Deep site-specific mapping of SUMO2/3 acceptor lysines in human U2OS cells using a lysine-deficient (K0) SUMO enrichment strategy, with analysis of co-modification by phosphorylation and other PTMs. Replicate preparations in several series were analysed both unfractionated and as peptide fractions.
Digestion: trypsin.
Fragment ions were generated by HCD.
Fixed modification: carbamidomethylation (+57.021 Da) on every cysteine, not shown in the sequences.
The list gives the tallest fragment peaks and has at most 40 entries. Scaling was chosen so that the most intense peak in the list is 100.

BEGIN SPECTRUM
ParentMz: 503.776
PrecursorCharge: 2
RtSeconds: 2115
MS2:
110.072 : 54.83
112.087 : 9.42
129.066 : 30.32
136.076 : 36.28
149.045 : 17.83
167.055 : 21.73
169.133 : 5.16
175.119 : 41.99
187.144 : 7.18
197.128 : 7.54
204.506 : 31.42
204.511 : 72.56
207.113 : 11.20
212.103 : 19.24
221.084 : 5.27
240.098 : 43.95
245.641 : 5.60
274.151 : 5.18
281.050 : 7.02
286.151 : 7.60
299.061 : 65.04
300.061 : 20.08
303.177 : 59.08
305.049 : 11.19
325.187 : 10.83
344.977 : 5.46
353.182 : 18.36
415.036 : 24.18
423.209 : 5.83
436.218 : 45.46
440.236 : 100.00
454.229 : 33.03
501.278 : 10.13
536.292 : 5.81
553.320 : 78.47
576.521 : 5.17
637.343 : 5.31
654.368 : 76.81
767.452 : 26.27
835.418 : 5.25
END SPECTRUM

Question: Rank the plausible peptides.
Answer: [-17.0265]-QQLTLHQR
How sure: 99%

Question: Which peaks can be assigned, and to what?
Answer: 110.072 is immonium H, 112.087 is immonium R-NH3, 175.119 is y1, 212.103 is a2, 240.098 is b2, 286.151 is y2-NH3, 303.177 is y2, 325.187 is a3, 353.182 is b3, 423.209 is y3-NH3, 436.218 is b4-H2O, 440.236 is y3, 454.229 is b4, 536.292 is y4-NH3, 553.320 is y4, 637.343 is y5-NH3, 654.368 is y5, 767.452 is y6

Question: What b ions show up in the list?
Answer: b2, b3 and b4.

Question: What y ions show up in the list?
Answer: y1, y2, y3, y4, y5 and y6.

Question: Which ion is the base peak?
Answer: m/z 440.236 represents y3, namely the last 3 residues (HQR), charge 1+.